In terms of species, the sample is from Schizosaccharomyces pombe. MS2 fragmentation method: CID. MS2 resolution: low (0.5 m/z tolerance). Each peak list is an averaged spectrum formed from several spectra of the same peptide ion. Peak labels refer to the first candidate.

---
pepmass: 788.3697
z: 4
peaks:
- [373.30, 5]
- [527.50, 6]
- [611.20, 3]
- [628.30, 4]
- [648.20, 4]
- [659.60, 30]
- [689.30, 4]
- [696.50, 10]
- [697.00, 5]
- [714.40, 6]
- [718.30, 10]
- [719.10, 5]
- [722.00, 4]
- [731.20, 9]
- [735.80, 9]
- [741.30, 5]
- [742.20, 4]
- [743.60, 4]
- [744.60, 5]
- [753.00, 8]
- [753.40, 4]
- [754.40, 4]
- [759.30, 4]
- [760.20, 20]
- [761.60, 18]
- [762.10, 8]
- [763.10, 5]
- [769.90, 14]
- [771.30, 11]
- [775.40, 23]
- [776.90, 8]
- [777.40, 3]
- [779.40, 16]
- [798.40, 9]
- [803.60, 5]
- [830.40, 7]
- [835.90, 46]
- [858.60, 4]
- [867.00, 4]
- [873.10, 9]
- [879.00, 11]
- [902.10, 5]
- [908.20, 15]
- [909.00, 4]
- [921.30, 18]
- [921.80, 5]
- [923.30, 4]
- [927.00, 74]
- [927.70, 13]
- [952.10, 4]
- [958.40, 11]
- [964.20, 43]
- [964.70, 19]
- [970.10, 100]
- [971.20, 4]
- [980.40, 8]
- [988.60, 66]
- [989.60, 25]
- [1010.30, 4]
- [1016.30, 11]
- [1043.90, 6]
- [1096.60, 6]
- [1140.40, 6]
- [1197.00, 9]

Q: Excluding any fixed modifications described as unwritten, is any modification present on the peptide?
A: No modification to report.

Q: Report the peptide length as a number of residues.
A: A total of 29 residues.

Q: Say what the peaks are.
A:
y6	689.30
y7 +N	803.60
y18++	988.60
y18+++	659.60
y21+++ +SSQ	760.20
y22++ +N	1197.00
y22+++	798.40
y24+++ +EI	879.00
y26+++ +GS	927.00
y27+++ +E	970.10
b7	759.30
b27+++	964.20
b6-H2O	628.30
b7-H2O	741.30

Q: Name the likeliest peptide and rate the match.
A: {"NEEGSEINSSQPSTINHGTDHINIVSENK": 0.99}

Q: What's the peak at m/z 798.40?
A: That peak, m/z 798.40, is y22+++: the last 22 residues (NSSQPSTINHGTDHINIVSENK), charge 3+.

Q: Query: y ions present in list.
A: y6, y7, y18, y21, y22, y24, y26 and y27.